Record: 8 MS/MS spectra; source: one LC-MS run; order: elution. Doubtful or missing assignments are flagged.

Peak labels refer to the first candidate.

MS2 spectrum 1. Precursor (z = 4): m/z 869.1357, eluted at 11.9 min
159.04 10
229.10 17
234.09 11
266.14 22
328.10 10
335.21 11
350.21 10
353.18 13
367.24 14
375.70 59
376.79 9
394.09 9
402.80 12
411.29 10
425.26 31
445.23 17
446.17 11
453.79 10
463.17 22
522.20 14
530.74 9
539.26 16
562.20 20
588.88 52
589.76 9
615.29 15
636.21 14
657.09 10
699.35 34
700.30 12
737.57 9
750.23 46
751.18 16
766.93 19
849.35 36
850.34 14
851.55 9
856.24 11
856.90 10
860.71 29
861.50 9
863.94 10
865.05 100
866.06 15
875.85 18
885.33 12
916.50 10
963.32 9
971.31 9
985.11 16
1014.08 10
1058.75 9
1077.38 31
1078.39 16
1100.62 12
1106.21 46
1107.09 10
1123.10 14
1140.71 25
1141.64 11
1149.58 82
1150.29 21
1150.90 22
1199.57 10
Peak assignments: 234.09 = y(2) +SK, 335.21 = y(3) +T, 463.17 = y(4) +Q, 562.20 = y(5) +V, 699.35 = y(6) +H, 350.21 = y(6)²⁺, 885.33 = y(7) +W, 1100.62 = y(9) +NT, 615.29 = y(10)²⁺ +E, 916.50 = y(16)²⁺, 1106.21 = y(21)²⁺, 1149.58 = y(22)²⁺ +S, 766.93 = y(22)³⁺, 266.14 = b(2) +HQ, 394.09 = b(3) +Q, 522.20 = b(4) +Q, 636.21 = b(5) +N, 750.23 = b(6) +N, 375.70 = b(6)²⁺, 849.35 = b(7) +V, 425.26 = b(7)²⁺, 453.79 = b(8)²⁺ +G, 963.32 = b(9) +G, 539.26 = b(10)²⁺ +N, 588.88 = b(11)²⁺ +V, 1123.10 = b(23)²⁺, 1077.38 = b(10) or y(20)²⁺, 159.04 = imm W, 700.30 = y(6) 13C, 751.18 = b(6) 13C, 850.34 = b(7) 13C
Putative IDs: {"HQQQNNVGGNVSGGAGHSN(+0.98)GNNDENTWHVQTSK": 0.60, "HQQQNNVGGNVSGGAGHSNGNN(+0.98)DENTWHVQTSK": 0.15, "HQQQNNVGGNVSGGAGHSNGN(+0.98)NDENTWHVQTSK": 0.15}
Positional isomers that this scan does not fully resolve.

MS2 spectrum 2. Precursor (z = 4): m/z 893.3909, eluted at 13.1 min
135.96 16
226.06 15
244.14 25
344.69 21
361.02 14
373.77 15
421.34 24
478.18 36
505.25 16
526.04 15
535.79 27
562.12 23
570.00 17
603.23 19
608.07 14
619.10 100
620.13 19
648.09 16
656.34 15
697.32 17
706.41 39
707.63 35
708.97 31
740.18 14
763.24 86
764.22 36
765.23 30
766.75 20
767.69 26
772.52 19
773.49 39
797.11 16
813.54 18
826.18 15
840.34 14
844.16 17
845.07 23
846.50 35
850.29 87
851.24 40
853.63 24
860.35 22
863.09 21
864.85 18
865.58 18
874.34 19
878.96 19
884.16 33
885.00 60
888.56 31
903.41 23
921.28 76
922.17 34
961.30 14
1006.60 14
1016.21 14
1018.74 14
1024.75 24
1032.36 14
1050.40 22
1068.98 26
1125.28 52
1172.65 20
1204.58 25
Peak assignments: 361.02 = y(3) +GER, 505.25 = y(5) +GS, 562.12 = y(6) +G, 619.10 = y(7) +G, 706.41 = y(8) +S, 763.24 = y(9) +G, 850.29 = y(10) +S, 921.28 = y(11) +A, 1050.40 = y(12) +E, 421.34 = b(7)²⁺, 478.18 = b(8)²⁺ +N, 535.79 = b(9)²⁺ +N(+0.98), 772.52 = b(14)²⁺, 874.34 = b(16)²⁺ +M(+15.99)G, 1125.28 = b(21)²⁺, 1032.36 = y(12)-H2O, 884.16 = y(19)²⁺ or b(25)³⁺, 620.13 = y(7) 13C, 764.22 = y(9) 13C, 851.24 = y(10) 13C, 922.17 = y(11) 13C
Putative IDs: {"RRNESVVNN(+0.98)GSSLEM(+15.99)GGNESNSANEASGSGGGSGER": 0.95}
Theoretical neutral mass: 3569.5269 Da
Precursor error: +2.1 ppm
Matched intensity: 47%

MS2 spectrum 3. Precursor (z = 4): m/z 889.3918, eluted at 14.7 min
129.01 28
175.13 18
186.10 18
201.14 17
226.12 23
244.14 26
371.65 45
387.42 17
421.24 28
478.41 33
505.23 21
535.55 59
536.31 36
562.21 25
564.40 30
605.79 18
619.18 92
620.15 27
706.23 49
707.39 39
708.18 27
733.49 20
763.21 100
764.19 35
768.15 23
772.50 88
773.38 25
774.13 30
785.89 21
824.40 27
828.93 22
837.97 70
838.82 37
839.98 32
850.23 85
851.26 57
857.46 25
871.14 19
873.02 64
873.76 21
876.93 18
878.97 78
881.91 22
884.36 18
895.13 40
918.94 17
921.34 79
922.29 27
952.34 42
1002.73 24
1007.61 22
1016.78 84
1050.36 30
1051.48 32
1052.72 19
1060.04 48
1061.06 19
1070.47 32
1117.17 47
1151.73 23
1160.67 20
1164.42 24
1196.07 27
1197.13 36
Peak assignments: 175.13 = y(1) +R, 505.23 = y(5), 562.21 = y(6) +G, 619.18 = y(7) +G, 706.23 = y(8) +S, 763.21 = y(9) +G, 850.23 = y(10) +S, 921.34 = y(11) +A, 1050.36 = y(12) +E, 1164.42 = y(13) +N, 884.36 = y(19)²⁺, 371.65 = b(6)²⁺, 421.24 = b(7)²⁺ +V, 478.41 = b(8)²⁺ +N, 1070.47 = b(9) +N(+0.98), 564.40 = b(10)²⁺ +G, 772.50 = b(14)²⁺, 837.97 = b(15)²⁺ +M, 895.13 = b(17)²⁺ +GG, 952.34 = b(18)²⁺ +N, 1016.78 = b(19)²⁺ +E, 1060.04 = b(20)²⁺ +S, 1117.17 = b(21)²⁺ +N, 1160.67 = b(22)²⁺ +S, 774.13 = b(22)³⁺, 1196.07 = b(23)²⁺ +A, 878.97 = b(25)³⁺ +NE, 824.40 = b(7)-NH3, 1007.61 = b(19)-H2O²⁺, 129.01 = a(1), 620.15 = y(7) 13C, 764.19 = y(9) 13C, 851.26 = y(10) 13C, 922.29 = y(11) 13C
Putative IDs: {"RRNESVVNN(+0.98)GSSLEMGGNESNSANEASGSGGGSGER": 0.90, "RRNESVVN(+0.98)NGSSLEMGGNESNSANEASGSGGGSGER": 0.05}
Positional isomers that this scan does not fully resolve.
Theoretical neutral mass: 3553.5320 Da
Precursor error: +1.7 ppm
Matched intensity: 65%

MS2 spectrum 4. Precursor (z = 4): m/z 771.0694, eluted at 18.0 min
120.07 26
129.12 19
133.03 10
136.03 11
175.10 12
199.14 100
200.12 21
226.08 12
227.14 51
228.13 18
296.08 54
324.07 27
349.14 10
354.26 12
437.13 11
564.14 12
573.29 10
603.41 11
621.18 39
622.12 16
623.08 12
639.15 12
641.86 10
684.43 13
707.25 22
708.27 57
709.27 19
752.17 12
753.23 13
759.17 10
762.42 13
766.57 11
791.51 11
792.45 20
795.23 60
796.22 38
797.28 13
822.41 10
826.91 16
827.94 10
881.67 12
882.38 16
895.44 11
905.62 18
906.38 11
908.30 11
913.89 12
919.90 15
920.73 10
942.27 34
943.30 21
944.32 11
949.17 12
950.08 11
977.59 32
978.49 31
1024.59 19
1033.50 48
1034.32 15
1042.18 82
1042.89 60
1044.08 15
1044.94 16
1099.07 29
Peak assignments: 573.29 = y(5), 641.86 = y(11)²⁺, 792.45 = y(14)²⁺ +TSL, 752.17 = y(19)³⁺, 919.90 = y(23)³⁺, 324.07 = b(2) +C(+57.02)Y, 437.13 = b(3) +I, 129.12 = y(1)-H2O, 133.03 = a(1), 296.08 = a(2), 882.38 = y(22)³⁺ or b(21)³⁺, 766.57 = parent-H2O⁴⁺, 136.03 = imm Y
Putative IDs: {"C(+57.02)YIC(+57.02)DDRC(+57.02)EPQTSLTDMC(+57.02)TTHTSTK selected as M+1": 0.40}

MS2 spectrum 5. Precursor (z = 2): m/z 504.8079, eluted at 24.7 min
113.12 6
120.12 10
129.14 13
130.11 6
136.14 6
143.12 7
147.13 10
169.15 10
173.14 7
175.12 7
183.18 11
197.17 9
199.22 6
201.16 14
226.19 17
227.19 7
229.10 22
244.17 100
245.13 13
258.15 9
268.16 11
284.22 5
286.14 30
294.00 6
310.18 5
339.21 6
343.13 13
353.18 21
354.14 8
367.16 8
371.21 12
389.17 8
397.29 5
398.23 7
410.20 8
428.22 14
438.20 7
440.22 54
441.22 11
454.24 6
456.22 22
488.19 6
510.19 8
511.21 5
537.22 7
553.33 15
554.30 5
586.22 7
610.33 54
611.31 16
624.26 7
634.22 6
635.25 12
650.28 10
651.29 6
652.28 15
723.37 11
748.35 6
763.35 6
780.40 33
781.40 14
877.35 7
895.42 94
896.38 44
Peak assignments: 147.13 = y(1) +K, 244.17 = y(2) +P, 343.13 = y(3) +V, 440.22 = y(4) +P, 553.33 = y(5) +L, 610.33 = y(6) +G, 723.37 = y(7) +L, 780.40 = y(8) +G, 895.42 = y(9) +N(+0.98), 229.10 = b(2) +IN(+0.98), 286.14 = b(3) +G, 456.22 = b(5) +LG, 129.14 = y(1)-H2O, 226.19 = y(2)-H2O, 763.35 = y(8)-NH3, 268.16 = b(3)-H2O, 438.20 = b(5)-H2O, 748.35 = b(8)-NH3, 201.16 = a(2), 258.15 = a(3), 371.21 = a(4), 428.22 = a(5), 441.22 = y(4) 13C, 554.30 = y(5) 13C, 611.31 = y(6) 13C, 781.40 = y(8) 13C, 896.38 = y(9) 13C
Putative IDs: {"IN(+0.98)GLGLPVPK": 0.99}
Theoretical neutral mass: 1007.6015 Da
Precursor error: -0.3 ppm
Matched intensity: 69%

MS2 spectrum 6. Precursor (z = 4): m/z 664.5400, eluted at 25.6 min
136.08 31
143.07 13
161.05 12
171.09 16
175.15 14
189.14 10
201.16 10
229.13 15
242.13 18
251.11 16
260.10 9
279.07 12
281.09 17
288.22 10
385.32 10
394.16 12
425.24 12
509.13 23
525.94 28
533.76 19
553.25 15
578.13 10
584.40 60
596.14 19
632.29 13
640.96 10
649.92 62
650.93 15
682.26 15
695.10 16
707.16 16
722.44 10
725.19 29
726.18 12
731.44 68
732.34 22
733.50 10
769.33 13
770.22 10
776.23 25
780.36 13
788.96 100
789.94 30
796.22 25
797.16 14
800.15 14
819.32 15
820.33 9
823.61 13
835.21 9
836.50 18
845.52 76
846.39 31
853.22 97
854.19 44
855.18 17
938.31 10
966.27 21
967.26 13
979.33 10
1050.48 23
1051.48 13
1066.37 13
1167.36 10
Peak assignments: 175.15 = y(1) +R, 288.22 = y(2) +L, 425.24 = y(3) +H, 553.25 = y(4) +Q, 682.26 = y(5) +E, 819.32 = y(6) +H, 979.33 = y(7) +C(+57.02), 1066.37 = y(8) +S, 533.76 = y(8)²⁺, 1167.36 = y(9) +T, 584.40 = y(9)²⁺, 649.92 = y(10)²⁺ +M, 731.44 = y(11)²⁺ +Y, 788.96 = y(12)²⁺ +D, 845.52 = y(13)²⁺ +L, 281.09 = b(2) +C(+39.99)H, 394.16 = b(3) +L, 509.13 = b(4) +D, 596.14 = b(5) +S, 725.19 = b(6) +E, 796.22 = b(7) +A, 853.22 = b(8) +G, 722.44 = y(11)-H2O²⁺, 836.50 = y(13)-H2O²⁺, 578.13 = b(5)-H2O, 707.16 = b(6)-H2O, 835.21 = b(8)-H2O, 938.31 = a(9), 966.27 = b(9) or y(16)²⁺, 136.08 = imm Y, 726.18 = b(6) 13C, 797.16 = b(7) 13C, 820.33 = y(6) 13C, 854.19 = b(8) 13C
Putative IDs: {"C(+39.99)HLDSEAGILDYMTSC(+57.02)HEQHLR": 0.75}

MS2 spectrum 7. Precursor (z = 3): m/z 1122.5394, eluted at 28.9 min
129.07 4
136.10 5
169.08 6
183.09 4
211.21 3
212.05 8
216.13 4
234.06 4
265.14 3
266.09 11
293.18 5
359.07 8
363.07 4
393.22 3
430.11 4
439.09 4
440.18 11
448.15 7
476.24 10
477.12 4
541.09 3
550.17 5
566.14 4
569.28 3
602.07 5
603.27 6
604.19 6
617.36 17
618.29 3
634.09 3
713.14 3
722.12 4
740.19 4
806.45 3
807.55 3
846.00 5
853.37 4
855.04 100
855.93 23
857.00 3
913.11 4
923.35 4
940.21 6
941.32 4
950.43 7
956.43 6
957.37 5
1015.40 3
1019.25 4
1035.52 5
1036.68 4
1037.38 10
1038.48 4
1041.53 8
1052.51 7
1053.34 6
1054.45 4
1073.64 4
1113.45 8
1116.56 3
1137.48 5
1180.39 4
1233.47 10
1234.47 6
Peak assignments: 234.06 = y(2) +SK, 950.43 = y(10), 1037.38 = y(11) +S, 1233.47 = y(13) +PV, 617.36 = y(13)²⁺, 806.45 = y(17)²⁺, 855.04 = y(18)²⁺ +P, 293.18 = b(2) +YE, 713.14 = b(5) +EQY, 940.21 = b(8) +GGI, 129.07 = y(1)-H2O, 216.13 = y(2)-H2O, 923.35 = b(8)-NH3, 941.32 = b(8) 13C, 1038.48 = y(11) 13C, 1234.47 = y(13) 13C
Putative IDs: {"YEEQYGGIILDC(+57.02)SQPPAPLPVSGTNQSAASSK selected as M+1": 0.90}
Theoretical neutral mass: 3363.5929 Da
Matched intensity: 42%

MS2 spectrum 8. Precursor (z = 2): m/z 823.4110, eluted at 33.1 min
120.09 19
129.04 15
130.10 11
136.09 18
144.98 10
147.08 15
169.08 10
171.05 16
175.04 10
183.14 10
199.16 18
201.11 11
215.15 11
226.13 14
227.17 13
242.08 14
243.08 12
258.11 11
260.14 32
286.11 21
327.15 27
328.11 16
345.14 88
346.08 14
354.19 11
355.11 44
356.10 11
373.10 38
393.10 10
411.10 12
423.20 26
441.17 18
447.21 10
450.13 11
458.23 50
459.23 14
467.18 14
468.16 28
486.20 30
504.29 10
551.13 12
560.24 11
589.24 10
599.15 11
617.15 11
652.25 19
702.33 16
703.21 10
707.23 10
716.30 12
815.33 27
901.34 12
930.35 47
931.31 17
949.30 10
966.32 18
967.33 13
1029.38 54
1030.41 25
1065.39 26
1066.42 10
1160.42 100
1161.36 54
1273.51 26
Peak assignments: 147.08 = y(1) +K, 260.14 = y(2) +L, 423.20 = y(3) +Y, 551.13 = y(4) +Q, 652.25 = y(5) +T, 815.33 = y(6) +Y, 930.35 = y(7) +D, 1029.38 = y(8) +V, 1160.42 = y(9) +M, 1273.51 = y(10) +I, 373.10 = b(4), 486.20 = b(5) +I, 617.15 = b(6) +M, 716.30 = b(7) +V, 129.04 = y(1)-H2O, 355.11 = b(4)-H2O, 468.16 = b(5)-H2O, 599.15 = b(6)-H2O, 175.04 = a(2), 345.14 = a(4), 458.23 = a(5), 589.24 = a(6), 242.08 = y(2)-H2O or b(3)-H2O, 136.09 = imm Y, 931.31 = y(7) 13C, 1030.41 = y(8) 13C, 1161.36 = y(9) 13C
Putative IDs: {"SN(+0.98)GLIMVDYTQYLK": 0.98}
Theoretical neutral mass: 1644.8069 Da
Precursor error: +0.3 ppm
Matched intensity: 62%

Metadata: The study's record names Drosophila melanogaster and Homo sapiens. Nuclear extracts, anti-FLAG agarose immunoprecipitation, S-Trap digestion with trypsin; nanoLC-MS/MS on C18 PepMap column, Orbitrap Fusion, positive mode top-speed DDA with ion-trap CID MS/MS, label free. The sample: strain: S2. Digestion protease: trypsin. Instrument for these spectra: Orbitrap Fusion. Fragments were measured at unit resolution, so match them within 0.5 m/z.